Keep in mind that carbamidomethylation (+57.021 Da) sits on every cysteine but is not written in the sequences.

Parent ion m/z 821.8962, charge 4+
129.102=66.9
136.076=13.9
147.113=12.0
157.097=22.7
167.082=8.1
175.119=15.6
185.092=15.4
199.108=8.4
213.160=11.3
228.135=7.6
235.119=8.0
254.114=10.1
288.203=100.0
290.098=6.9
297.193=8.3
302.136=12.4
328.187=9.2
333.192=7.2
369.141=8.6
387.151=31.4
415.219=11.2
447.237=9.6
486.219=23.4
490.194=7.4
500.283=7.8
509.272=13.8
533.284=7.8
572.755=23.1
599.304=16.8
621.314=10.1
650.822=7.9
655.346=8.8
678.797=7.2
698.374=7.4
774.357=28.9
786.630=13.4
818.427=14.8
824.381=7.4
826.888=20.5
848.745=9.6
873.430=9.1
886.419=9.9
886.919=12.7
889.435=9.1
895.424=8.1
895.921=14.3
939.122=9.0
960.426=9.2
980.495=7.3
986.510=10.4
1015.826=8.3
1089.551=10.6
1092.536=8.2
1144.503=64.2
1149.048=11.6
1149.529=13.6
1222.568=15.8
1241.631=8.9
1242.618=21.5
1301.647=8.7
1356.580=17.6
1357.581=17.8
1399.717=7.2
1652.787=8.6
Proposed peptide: [Acetyl]-TPSSDVLVFDYTKHPAKPDPSGECNPDLR
Match probability: 0.90
Competing matches: none close
Backbone bonds with an ion: 11 of 28
Annotated peaks: [(136.076, "imm. Y"), (175.119, "y1+"), (288.203, "y2+"), (290.098, "internal-SSD"), (297.193, "internal-PAK"), (302.136, "internal-SDV"), (328.187, "internal-DVL"), (387.151, "internal-PSSD"), (415.219, "internal-SDVL"), (486.219, "internal-PSSDV"), (500.283, "y4+"), (509.272, "internal-PAKPD"), (572.755, "y10++"), (599.304, "internal-PSSDVL"), (678.797, "y12++"), (774.357, "y6+"), (826.888, "y15++"), (886.419, "y16-H2O++"), (886.919, "y16-H2O++ 13C"), (895.424, "y16++"), (895.921, "y16++ 13C"), (960.426, "y8+"), (1144.503, "y10+"), (1149.048, "y20++"), (1222.568, "y21++"), (1356.580, "y12+"), (1357.581, "y12+ 13C"), (1652.787, "y15+")]

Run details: Sample source (organism): Homo sapiens. Conditions of this sample: clinical group: histologically normal; time: fetal; material: ovary; extract: basic reversed-phase peptide fractionation; method: basic reversed-phase fractionation, LTQ Orbitrap Elite; fraction: 11. Digestion of the proteins employed trypsin. Dissociation method: HCD.